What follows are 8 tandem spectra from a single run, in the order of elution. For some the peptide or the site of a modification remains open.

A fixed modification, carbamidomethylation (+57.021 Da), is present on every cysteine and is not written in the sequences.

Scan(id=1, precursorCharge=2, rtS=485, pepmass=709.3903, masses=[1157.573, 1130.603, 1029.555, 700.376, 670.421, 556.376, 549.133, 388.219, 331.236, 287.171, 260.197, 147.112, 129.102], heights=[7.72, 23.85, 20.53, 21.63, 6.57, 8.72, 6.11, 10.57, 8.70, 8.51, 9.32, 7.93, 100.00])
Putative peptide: TGKTTEENPKAIK as its M+1 isotope
Conf.: 99%
Chemical formula: C60H105N17O22 | Explained intensity: 97% | Order taken from the database: T1-K3, T5-E7, P9-K10
Labelled peaks:
147.112 → y_1+
260.197 → y_2+
331.236 → y_3+
556.376 → y_5+
670.421 → y_6+
1029.555 → y_9+
1130.603 → y_10+
287.171 → b_3+
388.219 → b_4+
1157.573 → b_11+
129.102 → y_1-H2O+
700.376 → p-NH3++

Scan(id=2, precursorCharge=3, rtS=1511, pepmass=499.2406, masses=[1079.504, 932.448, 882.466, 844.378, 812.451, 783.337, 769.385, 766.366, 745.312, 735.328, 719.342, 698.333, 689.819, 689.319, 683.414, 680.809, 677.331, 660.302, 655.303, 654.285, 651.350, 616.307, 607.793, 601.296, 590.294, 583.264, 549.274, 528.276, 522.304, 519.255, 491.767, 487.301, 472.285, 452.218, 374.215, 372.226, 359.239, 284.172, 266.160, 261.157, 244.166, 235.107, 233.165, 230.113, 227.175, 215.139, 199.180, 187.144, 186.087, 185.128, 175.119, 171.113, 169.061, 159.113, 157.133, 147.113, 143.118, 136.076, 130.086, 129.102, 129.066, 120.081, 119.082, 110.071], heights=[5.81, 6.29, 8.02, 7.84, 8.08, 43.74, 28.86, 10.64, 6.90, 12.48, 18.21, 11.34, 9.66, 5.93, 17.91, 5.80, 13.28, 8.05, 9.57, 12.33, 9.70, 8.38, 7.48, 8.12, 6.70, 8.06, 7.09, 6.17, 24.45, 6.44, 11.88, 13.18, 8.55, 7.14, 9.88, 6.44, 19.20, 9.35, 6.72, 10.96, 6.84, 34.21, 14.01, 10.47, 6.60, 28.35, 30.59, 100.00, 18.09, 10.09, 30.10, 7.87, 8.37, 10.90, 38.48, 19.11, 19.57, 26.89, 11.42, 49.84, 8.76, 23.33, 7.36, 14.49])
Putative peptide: DFGNKDNSELAQR as its M+2 isotope
Conf.: 75%
Labelled peaks:
175.119 → y_1+
374.215 → y_3+
487.301 → y_4+
932.448 → y_8+
616.307 → y_11++
660.302 → b_12++
607.793 → y_11-NH3++
235.107 → a_2+
120.081 → immonium F

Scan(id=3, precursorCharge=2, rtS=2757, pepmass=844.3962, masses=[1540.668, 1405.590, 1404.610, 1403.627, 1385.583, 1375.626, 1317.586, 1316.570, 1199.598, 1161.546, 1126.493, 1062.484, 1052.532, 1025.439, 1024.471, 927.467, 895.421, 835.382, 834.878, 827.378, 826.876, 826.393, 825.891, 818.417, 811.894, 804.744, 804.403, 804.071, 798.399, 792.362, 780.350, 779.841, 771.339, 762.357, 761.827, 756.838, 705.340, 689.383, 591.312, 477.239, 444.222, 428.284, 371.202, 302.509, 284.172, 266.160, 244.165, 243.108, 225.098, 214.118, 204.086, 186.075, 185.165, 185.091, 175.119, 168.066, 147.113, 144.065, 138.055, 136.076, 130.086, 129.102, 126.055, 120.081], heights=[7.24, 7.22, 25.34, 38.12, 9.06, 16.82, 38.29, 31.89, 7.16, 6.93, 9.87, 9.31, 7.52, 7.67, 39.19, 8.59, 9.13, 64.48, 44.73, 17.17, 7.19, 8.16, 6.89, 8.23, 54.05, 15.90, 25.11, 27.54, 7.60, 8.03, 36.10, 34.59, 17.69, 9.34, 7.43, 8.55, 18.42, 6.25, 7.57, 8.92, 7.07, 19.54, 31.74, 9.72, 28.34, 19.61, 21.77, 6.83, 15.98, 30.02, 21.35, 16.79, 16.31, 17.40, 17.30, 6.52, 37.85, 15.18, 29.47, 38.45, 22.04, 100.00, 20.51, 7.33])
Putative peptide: NRGFCFLEYESHK as its M+1 isotope
Conf.: 60%
Labelled peaks:
147.113 → y_1+
284.172 → y_2+
371.202 → y_3+
792.362 → y_6+
895.421 → b_7+
1024.471 → b_8+
1316.570 → b_10+
1403.627 → b_11+
1540.668 → b_12+
129.102 → y_1-H2O+
130.086 → y_1-NH3+
266.160 → y_2-H2O+
444.222 → y_7-H2O++
1385.583 → b_11-H2O+
761.827 → b_12-H2O++
834.878 → p-H2O++
835.382 → p-NH3++
120.081 → immonium F
136.076 → immonium Y

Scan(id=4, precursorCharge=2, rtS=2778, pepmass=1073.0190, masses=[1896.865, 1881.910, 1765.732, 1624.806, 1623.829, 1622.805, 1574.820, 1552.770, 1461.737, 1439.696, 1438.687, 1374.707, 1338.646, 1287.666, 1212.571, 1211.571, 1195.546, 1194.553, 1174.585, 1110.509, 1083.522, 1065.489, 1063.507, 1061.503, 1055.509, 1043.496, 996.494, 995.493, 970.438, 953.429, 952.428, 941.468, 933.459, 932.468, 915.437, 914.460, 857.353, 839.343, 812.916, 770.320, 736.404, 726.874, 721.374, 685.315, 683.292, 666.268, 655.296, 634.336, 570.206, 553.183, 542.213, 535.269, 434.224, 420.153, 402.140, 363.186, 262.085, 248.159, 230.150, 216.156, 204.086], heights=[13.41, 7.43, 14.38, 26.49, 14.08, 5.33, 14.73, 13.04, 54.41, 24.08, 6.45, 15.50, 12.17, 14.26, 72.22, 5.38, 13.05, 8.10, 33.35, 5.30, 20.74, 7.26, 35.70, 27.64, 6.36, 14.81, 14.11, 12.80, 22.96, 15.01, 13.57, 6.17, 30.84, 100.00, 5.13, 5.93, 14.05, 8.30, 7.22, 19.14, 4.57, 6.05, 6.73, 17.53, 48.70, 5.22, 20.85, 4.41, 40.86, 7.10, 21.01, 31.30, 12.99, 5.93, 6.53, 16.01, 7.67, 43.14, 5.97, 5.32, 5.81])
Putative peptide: CTNGHISSILEPNSVTADTK as its M+1 isotope
Conf.: 99%
Chemical formula: C88H146N26O34S | Explained intensity: 78% | Protein: Serpin domain-containing protein (A0A7M7H4H3) | Residues: 583-602 | Protein's organism: Nasonia vitripennis | Order taken from the database: C1-T2, N3-H5, P12-N13, T19-K20
Labelled peaks:
248.159 → y_2+
363.186 → y_3+
434.224 → y_4+
535.269 → y_5+
634.336 → y_6+
721.374 → y_7+
932.468 → y_9+
1061.503 → y_10+
1174.585 → y_11+
1287.666 → y_12+
1374.707 → y_13+
1461.737 → y_14+
1574.820 → y_15+
262.085 → b_2+
570.206 → b_5+
683.292 → b_6+
770.320 → b_7+
857.353 → b_8+
970.438 → b_9+
1083.522 → b_10+
1212.571 → b_11+
1896.865 → b_18+
230.150 → y_2-H2O+
914.460 → y_9-H2O+
915.437 → y_9-NH3+
1043.496 → y_10-H2O+
933.459 → y_18-NH3++
553.183 → b_5-NH3+
666.268 → b_6-NH3+
839.343 → b_8-H2O+
952.428 → b_9-H2O+
1194.553 → b_11-H2O+
1195.546 → b_11-NH3+
542.213 → a_5+
655.296 → a_6+
1063.507 → p-H2O++
953.429 → b_9-H2O+ isotope

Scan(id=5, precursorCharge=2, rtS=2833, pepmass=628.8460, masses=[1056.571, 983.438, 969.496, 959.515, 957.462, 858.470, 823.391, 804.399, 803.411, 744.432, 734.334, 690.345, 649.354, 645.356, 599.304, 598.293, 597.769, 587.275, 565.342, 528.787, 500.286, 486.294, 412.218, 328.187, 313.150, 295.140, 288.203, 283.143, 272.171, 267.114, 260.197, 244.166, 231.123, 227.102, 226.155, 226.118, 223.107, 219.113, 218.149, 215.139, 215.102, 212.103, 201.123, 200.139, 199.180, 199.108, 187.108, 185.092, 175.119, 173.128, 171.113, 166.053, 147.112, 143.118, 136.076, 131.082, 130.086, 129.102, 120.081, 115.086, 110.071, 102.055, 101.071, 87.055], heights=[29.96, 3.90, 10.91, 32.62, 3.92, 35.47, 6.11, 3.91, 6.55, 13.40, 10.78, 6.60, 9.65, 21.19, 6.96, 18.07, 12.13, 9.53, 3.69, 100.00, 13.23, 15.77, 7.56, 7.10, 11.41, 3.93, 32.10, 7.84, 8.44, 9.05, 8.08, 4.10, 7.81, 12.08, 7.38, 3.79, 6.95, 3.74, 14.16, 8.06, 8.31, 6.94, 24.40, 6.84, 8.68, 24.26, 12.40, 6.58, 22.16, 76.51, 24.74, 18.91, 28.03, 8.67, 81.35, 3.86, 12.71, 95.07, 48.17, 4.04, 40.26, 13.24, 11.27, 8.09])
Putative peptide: SLPTNVNEALAK
Conf.: 99%
Chemical formula: C54H93N15O19 | Mass error: +0.2 ppm | Explained intensity: 47% | Protein: Uncharacterized protein (103316540, A0A7M7H654) | Residues: 21-32 | Protein's organism: Nasonia vitripennis | Specificity: one end was not made by the enzyme | Order taken from the database: S1-L2, N7-L10
Labelled peaks:
147.112 → y_1+
218.149 → y_2+
645.356 → y_6+
744.432 → y_7+
858.470 → y_8+
959.515 → y_9+
1056.571 → y_10+
528.787 → y_10++
201.123 → b_2+
129.102 → y_1-H2O+
130.086 → y_1-NH3+
200.139 → y_2-H2O+
173.128 → a_2+
295.140 → int. PTN-H2O
313.150 → int. PTN
412.218 → int. PTNV
87.055 → immonium N
102.055 → immonium E

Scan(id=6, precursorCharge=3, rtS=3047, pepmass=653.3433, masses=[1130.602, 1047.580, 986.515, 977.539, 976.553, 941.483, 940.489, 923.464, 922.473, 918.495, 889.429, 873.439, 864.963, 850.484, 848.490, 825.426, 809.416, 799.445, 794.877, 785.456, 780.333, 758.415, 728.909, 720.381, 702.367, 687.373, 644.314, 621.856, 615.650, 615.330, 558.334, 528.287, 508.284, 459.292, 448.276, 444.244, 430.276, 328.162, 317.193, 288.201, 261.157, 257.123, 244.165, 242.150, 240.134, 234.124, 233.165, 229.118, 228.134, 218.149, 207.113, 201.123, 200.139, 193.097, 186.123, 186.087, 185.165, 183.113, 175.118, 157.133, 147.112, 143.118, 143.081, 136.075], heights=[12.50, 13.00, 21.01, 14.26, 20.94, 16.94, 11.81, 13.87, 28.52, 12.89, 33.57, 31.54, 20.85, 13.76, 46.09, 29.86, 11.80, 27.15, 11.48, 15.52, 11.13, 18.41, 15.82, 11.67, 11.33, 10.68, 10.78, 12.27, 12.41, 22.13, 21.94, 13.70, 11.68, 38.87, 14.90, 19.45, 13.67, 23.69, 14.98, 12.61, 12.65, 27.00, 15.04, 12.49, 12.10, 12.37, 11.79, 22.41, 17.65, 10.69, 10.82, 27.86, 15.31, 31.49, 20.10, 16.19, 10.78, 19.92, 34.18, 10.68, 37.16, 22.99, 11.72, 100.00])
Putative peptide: LDEDEIKKLDAEQIAAR as its M+1 isotope
Conf.: 99%
Chemical formula: C83H141N23O31 | Explained intensity: 22% | Protein: Eukaryotic translation initiation factor 3 subunit A (100116055, A0A7M7GFH7) | Residues: 656-672 | Protein's organism: Nasonia vitripennis | Order taken from the database: E3-I6
Labelled peaks:
175.118 → y_1+
317.193 → y_3+
430.276 → y_4+
558.334 → y_5+
687.373 → y_6+
758.415 → y_7+
873.439 → y_8+
986.515 → y_9+
621.856 → y_11++
864.963 → y_15++
922.473 → y_16++
229.118 → b_2+
201.123 → a_2+

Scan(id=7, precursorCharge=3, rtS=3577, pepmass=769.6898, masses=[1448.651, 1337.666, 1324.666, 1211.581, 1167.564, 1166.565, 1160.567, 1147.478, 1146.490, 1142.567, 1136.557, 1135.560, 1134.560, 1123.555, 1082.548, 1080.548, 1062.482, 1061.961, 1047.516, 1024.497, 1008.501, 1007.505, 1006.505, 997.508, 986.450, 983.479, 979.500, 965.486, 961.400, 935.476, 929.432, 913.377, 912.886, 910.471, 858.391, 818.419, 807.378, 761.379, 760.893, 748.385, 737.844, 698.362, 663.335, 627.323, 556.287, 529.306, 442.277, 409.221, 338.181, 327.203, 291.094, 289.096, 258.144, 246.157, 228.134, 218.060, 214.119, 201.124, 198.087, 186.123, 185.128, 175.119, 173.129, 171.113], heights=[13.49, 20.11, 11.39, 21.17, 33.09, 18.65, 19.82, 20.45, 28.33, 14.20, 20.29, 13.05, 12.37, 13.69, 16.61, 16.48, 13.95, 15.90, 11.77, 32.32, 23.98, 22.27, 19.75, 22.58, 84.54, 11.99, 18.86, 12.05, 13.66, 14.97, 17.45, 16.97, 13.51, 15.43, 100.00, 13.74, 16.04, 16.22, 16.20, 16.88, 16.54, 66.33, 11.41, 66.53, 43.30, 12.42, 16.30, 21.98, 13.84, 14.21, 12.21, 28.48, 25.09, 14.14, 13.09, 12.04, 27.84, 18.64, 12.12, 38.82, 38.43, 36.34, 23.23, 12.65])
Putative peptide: AIISPHAGYSYCGACAAFAYR as its M+1 isotope
Conf.: 99%
Chemical formula: C103H148N28O29S2 | Explained intensity: 50% | Protein: Protein MEMO1 (100120583, A0A7M7H8Y8) | Residues: 41-61 | Protein's organism: Nasonia vitripennis | Order taken from the database: A1-I2, I3-S4, H6-Y9
Labelled peaks:
175.119 → y_1+
338.181 → y_2+
409.221 → y_3+
556.287 → y_4+
627.323 → y_5+
698.362 → y_6+
858.391 → y_7+
929.432 → y_8+
986.450 → y_9+
1146.490 → y_10+
912.886 → y_16++
961.400 → y_17++
185.128 → b_2+
910.471 → b_9+
997.508 → b_10+
1160.567 → b_11+
1448.651 → b_14+
979.500 → b_10-H2O+
1142.567 → b_11-H2O+
173.129 → int. IS-CO
201.124 → int. IS
218.060 → int. CG
289.096 → int. CGA

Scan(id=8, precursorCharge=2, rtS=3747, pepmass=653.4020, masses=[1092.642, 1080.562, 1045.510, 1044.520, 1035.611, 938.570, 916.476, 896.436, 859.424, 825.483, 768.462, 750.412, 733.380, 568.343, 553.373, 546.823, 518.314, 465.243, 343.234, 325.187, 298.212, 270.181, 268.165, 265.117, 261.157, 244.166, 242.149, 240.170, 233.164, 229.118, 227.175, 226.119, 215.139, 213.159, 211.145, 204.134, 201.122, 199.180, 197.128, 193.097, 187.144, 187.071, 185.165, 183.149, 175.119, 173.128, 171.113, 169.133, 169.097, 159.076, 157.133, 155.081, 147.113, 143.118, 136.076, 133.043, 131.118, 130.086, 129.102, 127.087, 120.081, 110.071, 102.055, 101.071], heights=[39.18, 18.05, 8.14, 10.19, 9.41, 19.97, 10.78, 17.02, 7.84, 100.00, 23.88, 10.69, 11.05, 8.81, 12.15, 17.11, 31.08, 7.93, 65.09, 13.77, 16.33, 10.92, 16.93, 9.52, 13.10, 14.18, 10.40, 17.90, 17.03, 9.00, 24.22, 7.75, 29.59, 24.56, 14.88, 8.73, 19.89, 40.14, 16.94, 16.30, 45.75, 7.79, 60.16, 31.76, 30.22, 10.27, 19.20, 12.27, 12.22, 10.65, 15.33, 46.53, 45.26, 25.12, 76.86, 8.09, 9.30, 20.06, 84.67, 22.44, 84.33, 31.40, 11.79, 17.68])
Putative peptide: VLGPIGGGTPIPVK as its M+1 isotope
Conf.: 99%
Chemical formula: C61H105N15O16 | Explained intensity: 39% | Protein: Rab-like protein 6 (A0A7M7HAN5) | Residues: 314-327 | Protein's organism: Nasonia vitripennis | Order taken from the database: V1-L2, G7-T9, P10-I11, P12-V13
Labelled peaks:
147.113 → y_1+
343.234 → y_3+
553.373 → y_5+
768.462 → y_8+
825.483 → y_9+
938.570 → y_10+
1035.611 → y_11+
518.314 → y_11++
1092.642 → y_12+
546.823 → y_12++
213.159 → b_2+
270.181 → b_3+
129.102 → y_1-H2O+
130.086 → y_1-NH3+
185.165 → a_2+
268.165 → int. LGP
325.187 → int. GPIG

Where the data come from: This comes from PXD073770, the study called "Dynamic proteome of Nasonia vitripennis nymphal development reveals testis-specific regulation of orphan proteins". The sample comes from Nasonia vitripennis. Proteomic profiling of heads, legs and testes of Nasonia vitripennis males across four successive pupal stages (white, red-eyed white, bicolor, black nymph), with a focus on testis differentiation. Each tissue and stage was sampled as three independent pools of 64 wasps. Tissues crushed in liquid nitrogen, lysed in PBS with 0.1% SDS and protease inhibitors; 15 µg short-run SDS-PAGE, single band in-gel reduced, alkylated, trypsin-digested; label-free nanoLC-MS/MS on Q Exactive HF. Protease for the digest: trypsin. MS used: Q Exactive HF.